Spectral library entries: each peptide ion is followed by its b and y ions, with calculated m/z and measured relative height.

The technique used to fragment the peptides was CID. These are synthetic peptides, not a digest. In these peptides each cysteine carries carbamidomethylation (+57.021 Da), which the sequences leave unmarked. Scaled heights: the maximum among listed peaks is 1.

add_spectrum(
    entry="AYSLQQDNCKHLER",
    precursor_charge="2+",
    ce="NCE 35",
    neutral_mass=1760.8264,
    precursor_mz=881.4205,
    peaks=[(304.162, 0.205, "y2"), (322.140, 0.092, "b3"), (417.246, 0.346, "y3"), (435.224, 0.035, "b4"), (536.254, 0.025, "y8++"), (554.305, 0.988, "y4"), (563.282, 0.058, "b5"), (600.283, 0.040, "y9++"), (664.312, 0.114, "y10++"), (673.301, 0.043, "b11++"), (682.399, 0.185, "y5"), (691.341, 0.068, "b6"), (720.854, 0.415, "y11++"), (764.370, 1.000, "y12++"), (794.365, 0.035, "b13++"), (806.368, 0.272, "b7"), (842.430, 0.264, "y6"), (845.902, 0.168, "y13++"), (920.411, 0.037, "b8"), (956.473, 0.944, "y7"), (1071.500, 0.553, "y8"), (1080.442, 0.113, "b9"), (1199.559, 0.576, "y9"), (1208.536, 0.220, "b10"), (1327.617, 0.603, "y10"), (1345.595, 0.029, "b11"), (1440.701, 0.046, "y11"), (1458.679, 0.159, "b12"), (1527.733, 0.034, "y12"), (1587.722, 0.209, "b13")]
)

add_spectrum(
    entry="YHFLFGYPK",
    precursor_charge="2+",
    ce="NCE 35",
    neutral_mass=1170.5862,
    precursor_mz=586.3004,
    peaks=[(232.629, 0.001, "y4++"), (244.166, 0.060, "y2"), (301.130, 0.472, "b2"), (354.679, 0.001, "b5++"), (383.190, 0.001, "b6++"), (407.229, 0.018, "y3"), (436.239, 0.001, "y7++"), (448.198, 0.171, "b3"), (464.250, 0.050, "y4"), (504.769, 0.319, "y8++"), (513.248, 0.003, "b8++"), (561.282, 0.045, "b4"), (611.319, 0.100, "y5"), (708.350, 0.035, "b5"), (724.403, 0.202, "y6"), (765.372, 0.036, "b6"), (871.471, 1.000, "y7"), (928.435, 0.137, "b7"), (1008.530, 0.007, "y8"), (1025.488, 0.005, "b8")]
)

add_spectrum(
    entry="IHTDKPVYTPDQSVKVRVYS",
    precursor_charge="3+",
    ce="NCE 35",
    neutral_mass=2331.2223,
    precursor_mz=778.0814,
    peaks=[(234.116, 0.032, "b4++"), (251.150, 0.187, "b2"), (269.113, 0.006, "y2"), (298.164, 0.011, "b5++"), (312.179, 0.001, "y5++"), (352.198, 0.049, "b3"), (368.182, 0.005, "y3"), (376.227, 0.011, "y6++"), (396.224, 0.006, "b7++"), (425.761, 0.015, "y7++"), (467.225, 0.082, "b4"), (469.277, 0.031, "y8++"), (524.283, 0.285, "y4"), (528.280, 0.030, "b9++"), (533.306, 0.181, "y9++"), (590.820, 0.014, "y10++"), (595.320, 0.094, "b5"), (623.351, 0.170, "y5"), (634.320, 0.031, "b11++"), (639.346, 0.396, "y11++"), (689.870, 0.186, "y12++"), (692.373, 0.015, "b6"), (698.349, 0.044, "b12++"), (741.865, 0.059, "b13++"), (751.446, 0.257, "y6"), (771.402, 0.006, "y13++"), (791.399, 0.053, "b14++"), (791.441, 0.053, "b7"), (820.936, 0.025, "y14++"), (850.515, 0.101, "y7"), (855.446, 0.034, "b15++"), (869.462, 1.000, "y15++"), (904.981, 0.036, "b16++"), (933.510, 0.541, "y16++"), (937.547, 0.133, "y8"), (954.504, 0.064, "b8"), (983.031, 0.039, "b17++"), (991.023, 0.167, "y17++"), (1032.565, 0.319, "b18++"), (1041.547, 0.554, "y18++"), (1055.552, 0.139, "b9"), (1065.605, 0.105, "y9"), (1110.076, 0.011, "y19++"), (1114.097, 0.004, "b19++"), (1152.605, 0.002, "b10"), (1180.632, 0.027, "y10"), (1267.632, 0.087, "b11"), (1277.685, 0.199, "y11"), (1378.733, 0.046, "y12"), (1395.690, 0.007, "b12"), (1482.722, 0.002, "b13"), (1541.796, 0.020, "y13"), (1581.791, 0.004, "b14"), (1640.864, 0.003, "y14"), (1737.917, 0.013, "y15"), (1866.012, 0.001, "y16")]
)

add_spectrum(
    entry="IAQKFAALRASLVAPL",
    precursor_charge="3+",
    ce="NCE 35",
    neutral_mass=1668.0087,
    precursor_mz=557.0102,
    peaks=[(185.128, 0.003, "b2"), (221.145, 0.001, "b4++"), (229.155, 0.168, "y2"), (300.192, 0.050, "y3"), (313.187, 0.003, "b3"), (330.197, 0.001, "b6++"), (399.260, 0.005, "y4"), (441.282, 0.003, "b4"), (470.303, 0.004, "y9++"), (500.309, 0.011, "b9++"), (505.821, 0.003, "y10++"), (512.344, 0.007, "y5"), (535.827, 0.019, "b10++"), (541.340, 0.004, "y11++"), (579.343, 0.006, "b11++"), (588.350, 0.001, "b5"), (599.376, 0.003, "y6"), (635.885, 0.025, "b12++"), (659.388, 0.002, "b6"), (670.413, 0.002, "y7"), (678.922, 0.002, "y13++"), (685.419, 0.141, "b13++"), (720.938, 1.000, "b14++"), (730.425, 0.001, "b7"), (742.951, 0.062, "y14++"), (769.464, 0.022, "b15++"), (778.470, 0.014, "y15++"), (826.515, 0.001, "y8"), (843.509, 0.001, "b8"), (939.599, 0.001, "y9"), (999.610, 0.001, "b9"), (1070.647, 0.001, "b10"), (1228.741, 0.001, "y12")]
)

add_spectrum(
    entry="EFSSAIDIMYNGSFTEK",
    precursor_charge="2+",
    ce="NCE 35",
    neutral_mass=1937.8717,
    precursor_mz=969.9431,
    peaks=[(276.155, 0.011, "y2"), (277.118, 0.007, "b2"), (364.150, 0.009, "b3"), (377.203, 0.101, "y3"), (451.182, 0.020, "b4"), (473.219, 0.018, "y8++"), (522.219, 0.117, "b5"), (524.271, 0.124, "y4"), (538.740, 0.015, "y9++"), (595.282, 0.037, "y10++"), (611.304, 0.109, "y5"), (635.304, 0.133, "b6"), (668.325, 0.346, "y6"), (709.337, 0.051, "y12++"), (744.856, 0.050, "y13++"), (750.330, 0.201, "b7"), (782.368, 0.427, "y7"), (788.372, 0.051, "y14++"), (831.888, 0.074, "y15++"), (863.415, 0.271, "b8"), (905.422, 0.281, "y16++"), (945.431, 0.680, "y8"), (994.455, 0.114, "b9"), (1076.472, 1.000, "y9"), (1157.518, 0.164, "b10"), (1189.556, 0.245, "y10"), (1271.561, 0.225, "b11"), (1304.583, 0.903, "y11"), (1328.583, 0.032, "b12"), (1415.615, 0.064, "b13"), (1417.667, 0.304, "y12"), (1488.704, 0.081, "y13"), (1562.683, 0.087, "b14"), (1575.736, 0.024, "y14"), (1662.768, 0.014, "y15"), (1663.731, 0.083, "b15"), (1792.773, 0.044, "b16"), (1809.836, 0.019, "y16")]
)

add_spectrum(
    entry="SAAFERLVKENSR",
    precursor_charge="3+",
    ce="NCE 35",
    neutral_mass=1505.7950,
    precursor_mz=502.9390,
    peaks=[(159.076, 0.033, "b2"), (175.119, 0.005, "y1"), (230.114, 0.020, "b3"), (253.122, 0.001, "y4++"), (262.151, 0.005, "y2"), (317.169, 0.026, "y5++"), (331.666, 0.009, "b6++"), (366.704, 0.009, "y6++"), (376.194, 0.031, "y3"), (377.182, 0.010, "b4"), (388.208, 0.010, "b7++"), (437.743, 0.004, "b8++"), (505.237, 0.002, "y4"), (506.225, 0.002, "b5"), (565.817, 0.066, "y9++"), (566.311, 0.079, "b10++"), (623.333, 0.002, "b11++"), (633.331, 0.095, "y5"), (639.352, 0.217, "y10++"), (662.326, 0.009, "b6"), (666.849, 0.026, "b12++"), (674.870, 1.000, "y11++"), (710.389, 0.056, "y12++"), (732.400, 0.010, "y6"), (775.410, 0.030, "b7"), (845.484, 0.009, "y7"), (874.478, 0.041, "b8"), (1002.573, 0.004, "b9")]
)

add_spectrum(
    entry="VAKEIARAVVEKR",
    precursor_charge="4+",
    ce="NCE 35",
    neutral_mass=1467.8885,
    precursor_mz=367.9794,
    peaks=[(144.757, 0.001, "y3+++"), (152.111, 0.005, "y2++"), (171.113, 0.046, "b2"), (175.119, 0.042, "y1"), (210.803, 0.004, "y5+++"), (214.629, 0.004, "b4++"), (216.632, 0.002, "y3++"), (266.166, 0.010, "y4++"), (271.171, 0.007, "b5++"), (280.508, 0.004, "b8+++"), (286.515, 0.009, "y7+++"), (299.208, 0.009, "b3"), (303.214, 0.062, "y2"), (306.689, 0.001, "b6++"), (310.194, 0.002, "y8+++"), (313.531, 0.009, "b9+++"), (315.700, 0.004, "y5++"), (346.554, 0.011, "b10+++"), (347.889, 0.089, "y9+++"), (351.219, 0.208, "y6++"), (384.740, 0.089, "b7++"), (389.568, 0.001, "b11+++"), (390.903, 0.019, "y10+++"), (420.259, 0.031, "b8++"), (428.250, 0.390, "b4"), (429.269, 0.010, "y7++"), (432.257, 0.057, "y3"), (432.266, 0.057, "b12+++"), (433.602, 0.811, "y11+++"), (457.281, 1.000, "y12+++"), (464.788, 0.053, "y8++"), (469.793, 0.090, "b9++"), (519.327, 0.032, "b10++"), (521.330, 0.083, "y9++"), (531.325, 0.026, "y4"), (541.334, 0.004, "b5"), (583.848, 0.009, "b11++"), (585.851, 0.292, "y10++"), (612.372, 0.001, "b6"), (630.393, 0.001, "y5"), (649.899, 0.006, "y11++"), (701.430, 0.003, "y6"), (768.473, 0.006, "b7"), (839.510, 0.003, "b8"), (938.578, 0.001, "b9")]
)

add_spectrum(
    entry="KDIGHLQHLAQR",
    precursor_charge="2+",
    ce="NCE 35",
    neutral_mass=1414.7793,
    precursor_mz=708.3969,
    peaks=[(244.129, 0.019, "b2"), (303.178, 0.023, "y2"), (357.213, 0.033, "b3"), (374.215, 0.089, "y3"), (414.235, 0.019, "b4"), (433.254, 0.007, "y7++"), (465.251, 0.002, "b8++"), (487.299, 0.110, "y4"), (501.783, 0.122, "y8++"), (521.793, 0.020, "b9++"), (530.294, 0.105, "y9++"), (551.294, 0.113, "b5"), (557.312, 0.011, "b10++"), (586.836, 1.000, "y10++"), (624.358, 0.231, "y5"), (644.349, 0.444, "y11++"), (664.378, 0.138, "b6"), (752.416, 0.270, "y6"), (792.436, 0.072, "b7"), (865.500, 0.252, "y7"), (929.495, 0.053, "b8"), (1002.559, 0.115, "y8"), (1042.579, 0.099, "b9"), (1059.581, 0.123, "y9"), (1113.616, 0.046, "b10"), (1172.665, 0.061, "y10"), (1241.675, 0.070, "b11"), (1287.692, 0.014, "y11")]
)